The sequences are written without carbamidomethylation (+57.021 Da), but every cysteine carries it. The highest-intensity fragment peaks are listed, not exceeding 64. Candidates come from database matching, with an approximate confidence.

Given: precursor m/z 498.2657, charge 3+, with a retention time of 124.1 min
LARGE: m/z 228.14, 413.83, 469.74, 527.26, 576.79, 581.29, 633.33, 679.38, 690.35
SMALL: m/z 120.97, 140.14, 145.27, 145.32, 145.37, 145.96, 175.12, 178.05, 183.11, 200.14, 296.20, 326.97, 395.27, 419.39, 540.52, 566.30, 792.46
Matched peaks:
y1 +R	175.12
y9++	469.74
y10++ +D	527.26
y11++ +V	576.79
y12++ +L	633.33
y13++ +N	690.35
b2 +LN	228.14
a2	200.14
Ranking:
  LNLVDLAGSENIGR and a sodium ion in place of a proton (+21.982 Da), position not fixed by the fragments - unlikely, 35%

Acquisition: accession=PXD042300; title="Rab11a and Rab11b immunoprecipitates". Sample source (organism): Homo sapiens. Sample conditions: strain: HEK293T; material: cell lysate immunoprecipitate; genotype: transient overexpression of 3xFLAG-RAB11A; treatment: pull-down bait: FLAG-RAB11A; extract: anti-FLAG M2 immunoprecipitate, SDS-PAGE in-gel trypsin digest. The peptides come from proteins digested with trypsin. Fragmentation was carried out by HCD, with Q Exactive HF as the instrument.